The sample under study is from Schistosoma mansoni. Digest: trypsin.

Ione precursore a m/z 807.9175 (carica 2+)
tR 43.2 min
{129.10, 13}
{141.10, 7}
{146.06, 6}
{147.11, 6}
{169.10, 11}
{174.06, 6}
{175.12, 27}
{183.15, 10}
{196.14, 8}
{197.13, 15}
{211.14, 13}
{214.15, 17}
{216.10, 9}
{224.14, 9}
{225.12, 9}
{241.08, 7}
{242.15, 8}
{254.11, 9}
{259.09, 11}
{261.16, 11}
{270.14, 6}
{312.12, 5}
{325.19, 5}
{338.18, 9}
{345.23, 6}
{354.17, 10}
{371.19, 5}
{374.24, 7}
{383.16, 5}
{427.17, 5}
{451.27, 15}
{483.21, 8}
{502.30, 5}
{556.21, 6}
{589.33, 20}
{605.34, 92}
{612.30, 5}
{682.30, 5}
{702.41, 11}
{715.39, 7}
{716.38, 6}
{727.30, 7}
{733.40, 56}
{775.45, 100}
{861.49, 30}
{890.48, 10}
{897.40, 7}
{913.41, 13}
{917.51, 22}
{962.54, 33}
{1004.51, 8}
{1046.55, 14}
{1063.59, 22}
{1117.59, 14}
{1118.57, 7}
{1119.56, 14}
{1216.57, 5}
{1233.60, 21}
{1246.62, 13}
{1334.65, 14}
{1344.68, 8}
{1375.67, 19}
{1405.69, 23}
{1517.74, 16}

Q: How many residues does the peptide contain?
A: Residue count: 14.

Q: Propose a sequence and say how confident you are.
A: LPATNNNDPNILYR
Certainty: 0.99

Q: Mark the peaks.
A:
775.45 y6
175.12 y1
451.27 y3
211.14 b2
890.48 y7
183.15 a2
338.18 y2
1004.51 y8
270.14 internal PAT
325.19 internal PNI